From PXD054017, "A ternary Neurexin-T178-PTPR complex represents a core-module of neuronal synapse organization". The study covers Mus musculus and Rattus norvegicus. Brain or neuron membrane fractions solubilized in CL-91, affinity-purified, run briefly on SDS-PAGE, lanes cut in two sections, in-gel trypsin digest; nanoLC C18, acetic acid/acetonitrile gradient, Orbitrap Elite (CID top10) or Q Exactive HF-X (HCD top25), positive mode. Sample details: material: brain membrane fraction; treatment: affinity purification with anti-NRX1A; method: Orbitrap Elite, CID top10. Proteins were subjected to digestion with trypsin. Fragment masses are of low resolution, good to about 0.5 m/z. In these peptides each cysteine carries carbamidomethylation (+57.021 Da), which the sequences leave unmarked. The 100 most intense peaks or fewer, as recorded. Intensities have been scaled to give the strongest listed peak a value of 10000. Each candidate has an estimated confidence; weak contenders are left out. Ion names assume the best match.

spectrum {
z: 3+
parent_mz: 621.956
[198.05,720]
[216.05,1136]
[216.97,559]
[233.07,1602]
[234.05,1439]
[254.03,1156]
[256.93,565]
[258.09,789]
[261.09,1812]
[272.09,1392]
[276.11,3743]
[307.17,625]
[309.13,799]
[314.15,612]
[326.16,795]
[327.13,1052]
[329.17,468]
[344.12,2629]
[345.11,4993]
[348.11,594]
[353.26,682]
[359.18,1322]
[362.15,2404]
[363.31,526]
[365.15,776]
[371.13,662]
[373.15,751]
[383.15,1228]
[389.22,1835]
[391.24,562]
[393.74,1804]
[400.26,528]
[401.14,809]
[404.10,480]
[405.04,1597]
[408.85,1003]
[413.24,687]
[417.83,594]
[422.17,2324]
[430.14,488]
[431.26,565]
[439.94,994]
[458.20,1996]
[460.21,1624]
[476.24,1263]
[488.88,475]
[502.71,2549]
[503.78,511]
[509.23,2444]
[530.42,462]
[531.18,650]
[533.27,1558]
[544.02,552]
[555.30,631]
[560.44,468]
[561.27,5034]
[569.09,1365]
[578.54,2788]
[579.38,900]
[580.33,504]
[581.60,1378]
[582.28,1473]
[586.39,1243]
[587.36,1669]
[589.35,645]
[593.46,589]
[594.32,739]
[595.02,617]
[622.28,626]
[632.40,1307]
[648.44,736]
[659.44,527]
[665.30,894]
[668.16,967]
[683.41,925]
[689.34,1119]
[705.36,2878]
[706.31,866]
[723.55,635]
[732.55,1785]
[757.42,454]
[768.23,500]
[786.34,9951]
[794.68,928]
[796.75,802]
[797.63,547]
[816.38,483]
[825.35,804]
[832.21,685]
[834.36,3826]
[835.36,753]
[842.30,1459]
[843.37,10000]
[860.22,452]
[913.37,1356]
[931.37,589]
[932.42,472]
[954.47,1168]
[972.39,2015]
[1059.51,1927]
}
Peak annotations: y2 +TR = 276.11 | y3 +E = 405.04 | y4 +K = 533.27 | y5 +D = 648.44 | y6 +G = 705.36 | y7 +E = 834.36 | y9 2+ +AV = 502.71 | y10 2+ +N(+0.98) = 560.44 | y13 2+ +KES = 732.55 | y14 2+ +E = 796.75 | b3 +EAA = 272.09 | b4 +E = 401.14 | b9 = 931.37 | y2-H2O = 258.09 | y7-H2O = 816.38 | b4-H2O = 383.15 | b8-H2O = 842.30 | b9-H2O = 913.37 | b15-H2O 2+ or b15-NH3 2+ = 786.34 | y6 isotope = 706.31 | y7 isotope = 835.36
Leading candidate: EAAEKESN(+0.98)AVEGDKETR
Conf.: fairly high, 95%
Next best: -
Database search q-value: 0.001
Protein: Voltage-dependent N-type calcium channel subunit alpha-1B (Cacna1b, O55017)
Taxon: Mus musculus
Stretches of unproven order: E1-A3, K5-S7, T16-R17